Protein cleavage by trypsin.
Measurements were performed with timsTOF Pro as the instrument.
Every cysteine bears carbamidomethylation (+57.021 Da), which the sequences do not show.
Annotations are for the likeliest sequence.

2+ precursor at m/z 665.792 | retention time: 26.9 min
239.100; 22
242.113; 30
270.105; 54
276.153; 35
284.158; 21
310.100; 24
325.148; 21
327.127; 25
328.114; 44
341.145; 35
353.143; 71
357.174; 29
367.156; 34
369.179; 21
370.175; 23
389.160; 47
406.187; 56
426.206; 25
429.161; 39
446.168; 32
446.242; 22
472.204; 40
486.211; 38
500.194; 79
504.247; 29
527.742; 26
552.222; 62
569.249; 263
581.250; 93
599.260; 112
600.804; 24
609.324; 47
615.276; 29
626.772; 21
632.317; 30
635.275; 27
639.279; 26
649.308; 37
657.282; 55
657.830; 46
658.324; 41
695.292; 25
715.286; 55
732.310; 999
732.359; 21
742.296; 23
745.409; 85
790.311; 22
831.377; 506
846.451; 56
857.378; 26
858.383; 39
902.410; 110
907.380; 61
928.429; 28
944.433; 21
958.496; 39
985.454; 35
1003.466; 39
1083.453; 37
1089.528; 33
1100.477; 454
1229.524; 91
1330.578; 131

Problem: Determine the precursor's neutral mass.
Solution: 1329.569 Da, which is the difference m/z − 1.00728 multiplied by 2.

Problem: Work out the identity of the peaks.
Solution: 732.310: y5; 831.377: y6; 569.249: y4; 599.260: b6; 902.410: y7; 581.250: b6-H2O; 500.194: b5; 552.222: y4-NH3; 907.380: b8-H2O; 406.187: y3; 657.282: precursor-NH3++; 715.286: y5-NH3; 389.160: y3-NH3; 472.204: a5; 429.161: b4

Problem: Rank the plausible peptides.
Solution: {"PEDSAVYYCAR": "85%", "other": "15%"}

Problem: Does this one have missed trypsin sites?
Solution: There are none.

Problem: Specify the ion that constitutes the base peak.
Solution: Ion y5 is the peak at m/z 732.310: the last 5 residues (YYCAR), charge 1+.

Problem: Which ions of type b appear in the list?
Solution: b4, b5 and b6.

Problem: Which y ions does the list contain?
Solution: y3, y4, y5, y6 and y7.